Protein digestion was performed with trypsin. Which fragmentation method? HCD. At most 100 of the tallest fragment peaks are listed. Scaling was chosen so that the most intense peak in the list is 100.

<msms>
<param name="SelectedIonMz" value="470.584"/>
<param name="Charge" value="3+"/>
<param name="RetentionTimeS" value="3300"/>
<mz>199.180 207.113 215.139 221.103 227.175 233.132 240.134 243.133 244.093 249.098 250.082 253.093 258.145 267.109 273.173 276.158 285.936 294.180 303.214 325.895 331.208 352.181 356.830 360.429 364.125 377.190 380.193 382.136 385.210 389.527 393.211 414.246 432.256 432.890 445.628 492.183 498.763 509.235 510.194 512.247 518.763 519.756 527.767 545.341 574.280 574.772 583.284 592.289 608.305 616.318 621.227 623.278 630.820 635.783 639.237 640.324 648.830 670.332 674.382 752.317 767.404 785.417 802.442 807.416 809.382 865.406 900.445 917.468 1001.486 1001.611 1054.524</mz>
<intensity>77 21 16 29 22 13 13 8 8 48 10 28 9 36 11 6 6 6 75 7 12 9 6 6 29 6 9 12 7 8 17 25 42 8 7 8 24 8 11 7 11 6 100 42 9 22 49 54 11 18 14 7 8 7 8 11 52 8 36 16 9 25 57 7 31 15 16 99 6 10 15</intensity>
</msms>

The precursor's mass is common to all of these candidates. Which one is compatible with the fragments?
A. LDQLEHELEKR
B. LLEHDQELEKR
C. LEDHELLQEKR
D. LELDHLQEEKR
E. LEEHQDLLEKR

Pick B, LLEHDQELEKR. Looking at matched b and y ions, we get 7 for A, 14 for B, 4 for C, 8 for D and 9 for E.

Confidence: 0.99
Assignments: 303.214 is y2 +KR, 432.256 is y3 +E, 545.341 is y4 +L, 273.173 is y4(2+), 674.382 is y5 +E, 802.442 is y6 +Q, 917.468 is y7 +D, 1054.524 is y8 +H, 527.767 is y8(2+), 352.181 is y8(3+), 592.289 is y9(2+) +E, 648.830 is y10(2+) +L, 432.890 is y10(3+), 227.175 is b2 +LL, 608.305 is b5 +EHD, 865.406 is b7 +QE, 414.246 is y3-H2O, 785.417 is y6-NH3, 393.211 is y6-NH3(2+), 900.445 is y7-NH3, 518.763 is y8-H2O(2+), 583.284 is y9-H2O(2+), 640.324 is y10-NH3(2+), 199.180 is a2, 215.139 is int(LE-CO), 240.134 is int(EK-H2O), 243.133 is int(LE), 244.093 is int(DQ), 249.098 is int(EH-H2O), 253.093 is int(HD), 258.145 is int(EK), 267.109 is int(EH), 364.125 is int(EHD-H2O), 380.193 is int(LEH), 382.136 is int(EHD), 510.194 is int(EHDQ)